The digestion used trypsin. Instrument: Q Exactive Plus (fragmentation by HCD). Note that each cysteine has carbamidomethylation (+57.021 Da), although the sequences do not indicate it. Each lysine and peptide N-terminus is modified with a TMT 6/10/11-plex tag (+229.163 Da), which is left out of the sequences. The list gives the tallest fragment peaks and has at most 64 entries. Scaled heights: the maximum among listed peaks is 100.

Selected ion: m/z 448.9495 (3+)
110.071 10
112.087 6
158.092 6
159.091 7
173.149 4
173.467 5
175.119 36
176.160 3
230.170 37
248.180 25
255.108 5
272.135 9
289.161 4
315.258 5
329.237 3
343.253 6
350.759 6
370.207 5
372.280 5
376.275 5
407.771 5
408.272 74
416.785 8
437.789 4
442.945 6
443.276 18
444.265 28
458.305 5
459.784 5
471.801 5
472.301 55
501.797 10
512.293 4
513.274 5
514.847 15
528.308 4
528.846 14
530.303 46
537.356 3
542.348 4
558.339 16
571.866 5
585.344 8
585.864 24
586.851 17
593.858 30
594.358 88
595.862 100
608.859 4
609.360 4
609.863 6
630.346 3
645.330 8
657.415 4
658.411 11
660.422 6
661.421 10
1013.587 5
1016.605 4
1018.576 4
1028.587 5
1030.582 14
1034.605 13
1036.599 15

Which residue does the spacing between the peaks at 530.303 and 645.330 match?
Gap of 115.027 observed, consistent with residue mass 115.027 for aspartate (D).

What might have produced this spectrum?
LKDQINR (very high, 99%)

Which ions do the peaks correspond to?
175.119,y1
289.161,y2
530.303,y4
645.330,y5
501.797,y6^2
343.253,b1
350.759,b2^2
408.272,b3^2
472.301,b4^2
528.846,b5^2
585.864,b6^2
158.092,y1-17
272.135,y2-17
512.293,y4-18
513.274,y4-17
315.258,a1
442.945,prec-18^3
443.276,prec-17^3
112.087,immonium R-17
230.170,cleaved tag